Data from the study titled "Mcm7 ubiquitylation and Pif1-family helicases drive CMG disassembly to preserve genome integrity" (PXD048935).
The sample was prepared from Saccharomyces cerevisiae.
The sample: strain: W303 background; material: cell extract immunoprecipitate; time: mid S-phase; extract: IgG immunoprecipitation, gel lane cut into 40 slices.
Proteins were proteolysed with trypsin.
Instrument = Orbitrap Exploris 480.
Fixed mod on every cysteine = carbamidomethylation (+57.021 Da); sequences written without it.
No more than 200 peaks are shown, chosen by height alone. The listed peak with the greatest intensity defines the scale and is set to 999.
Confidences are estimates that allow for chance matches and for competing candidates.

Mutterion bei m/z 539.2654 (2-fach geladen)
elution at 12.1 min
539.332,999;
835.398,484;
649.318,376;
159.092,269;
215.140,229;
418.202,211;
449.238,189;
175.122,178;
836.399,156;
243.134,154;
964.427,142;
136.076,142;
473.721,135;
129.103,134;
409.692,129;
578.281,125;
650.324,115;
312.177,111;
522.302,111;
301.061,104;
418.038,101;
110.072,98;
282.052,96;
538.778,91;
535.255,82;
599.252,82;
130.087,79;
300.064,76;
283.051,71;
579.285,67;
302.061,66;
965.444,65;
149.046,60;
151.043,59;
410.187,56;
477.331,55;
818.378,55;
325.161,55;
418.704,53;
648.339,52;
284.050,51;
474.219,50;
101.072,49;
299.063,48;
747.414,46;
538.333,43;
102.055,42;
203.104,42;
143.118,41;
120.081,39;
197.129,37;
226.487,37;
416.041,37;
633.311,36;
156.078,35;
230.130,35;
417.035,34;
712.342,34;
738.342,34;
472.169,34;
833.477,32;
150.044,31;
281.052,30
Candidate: IEWAEHHR
How sure: 99%
Other possibilities: none found
Modified residues: none
Elemental formula: C48H68N16O13
Calculated monoisotopic mass: 1076.5152 Da
Precursor error: +1.0 ppm
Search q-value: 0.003
Organism: Saccharomyces cerevisiae
Observed mass: 1076.516 Da
Peptide ends: one end was not made by the enzyme
Residues whose order the peaks leave open: I1-E2
Assigned peaks:
y6	835.398
y5	649.318
immonium W	159.092
a2	215.140
y6 2+	418.202
y3	449.238
y1	175.122
y6 iso1	836.399
b2	243.134
y7-H2O 2+	473.721
y6-NH3 2+	409.692
y4	578.281
y5 iso1	650.324
y2	312.177
immonium H	110.072
y4 iso1	579.285
y6-NH3	818.378
y5 2+	325.161
y6 2+ iso1	418.704
y7-H2O 2+ iso1	474.219
immonium E	102.055